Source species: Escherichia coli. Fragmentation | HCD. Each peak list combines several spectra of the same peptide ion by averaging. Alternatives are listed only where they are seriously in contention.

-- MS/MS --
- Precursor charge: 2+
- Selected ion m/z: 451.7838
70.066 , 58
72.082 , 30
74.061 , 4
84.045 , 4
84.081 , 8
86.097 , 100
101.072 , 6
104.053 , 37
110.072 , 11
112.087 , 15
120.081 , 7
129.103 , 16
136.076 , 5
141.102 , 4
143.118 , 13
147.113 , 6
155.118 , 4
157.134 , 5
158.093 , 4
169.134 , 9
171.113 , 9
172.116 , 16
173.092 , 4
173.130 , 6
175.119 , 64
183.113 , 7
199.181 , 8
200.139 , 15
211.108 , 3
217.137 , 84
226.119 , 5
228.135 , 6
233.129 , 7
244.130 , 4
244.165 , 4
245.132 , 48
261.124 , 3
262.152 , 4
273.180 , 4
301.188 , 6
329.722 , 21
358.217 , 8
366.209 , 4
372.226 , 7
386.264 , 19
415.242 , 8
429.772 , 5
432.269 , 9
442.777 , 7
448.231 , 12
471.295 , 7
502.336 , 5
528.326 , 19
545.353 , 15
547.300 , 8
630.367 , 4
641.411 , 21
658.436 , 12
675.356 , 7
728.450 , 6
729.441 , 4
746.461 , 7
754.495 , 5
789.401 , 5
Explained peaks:
175.119 → y1
432.269 → y3
545.353 → y4
273.180 → y4^2+
658.436 → y5
329.722 → y5^2+
386.264 → y6^2+
245.132 → b2
358.217 → b3
728.450 → b6
158.093 → y1-17
415.242 → y3-17
528.326 → y4-17
641.411 → y5-17
754.495 → y6-17
217.137 → a2
442.777 → p-18^2+
74.061 → immonium T
86.097 → immonium L/I
104.053 → immonium M
112.087 → immonium R-17
Best hit: MLILTRR - 0.99
Chemical formula: C39H75N13O9S | Share of listed intensity explained: 58% | Bond coverage: 5 of 6 | Protein match: Carbon storage regulator (csrA, P69913) | Residues whose order the peaks leave open: T5-R6